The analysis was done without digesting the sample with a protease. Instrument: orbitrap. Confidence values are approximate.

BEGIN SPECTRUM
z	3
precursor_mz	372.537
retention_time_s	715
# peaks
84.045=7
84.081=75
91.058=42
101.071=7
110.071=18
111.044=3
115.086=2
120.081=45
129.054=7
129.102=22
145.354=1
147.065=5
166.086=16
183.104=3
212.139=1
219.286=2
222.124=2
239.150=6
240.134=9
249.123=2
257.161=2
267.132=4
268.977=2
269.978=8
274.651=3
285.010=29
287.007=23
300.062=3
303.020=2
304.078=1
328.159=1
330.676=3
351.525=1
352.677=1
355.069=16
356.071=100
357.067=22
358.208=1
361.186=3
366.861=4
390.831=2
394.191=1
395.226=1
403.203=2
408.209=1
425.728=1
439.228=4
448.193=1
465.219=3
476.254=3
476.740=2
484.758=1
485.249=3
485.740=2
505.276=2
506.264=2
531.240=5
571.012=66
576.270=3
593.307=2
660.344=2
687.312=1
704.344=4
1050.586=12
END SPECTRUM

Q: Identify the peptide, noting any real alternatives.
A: {"KQAQHQKTF": 0.99}

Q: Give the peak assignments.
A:
K-NH3 immonium	84.08
b2-H2O^2	120.08
H immonium	110.07
y1	166.09
b2-NH3	240.13
Q immonium	101.07
Q-NH3 immonium	84.05
b2-H2O	239.15
b4-NH3	439.23
y2	267.13
b6-NH3	704.34
precursor-NH3^3	366.86
y8-H2O^2	485.25
y5^2	330.68
int QAQH	465.22
b6^2	361.19
y8-NH3^2	485.74
y4-H2O	505.28
b5	593.31
y2-H2O	249.12
b2	257.16
y5	660.34
y4-NH3	506.26
int QAQ	328.16
int QKT	358.21
b6-NH3^2	352.68
y3	395.23

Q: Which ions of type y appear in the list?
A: y1, y2, y3 and y5.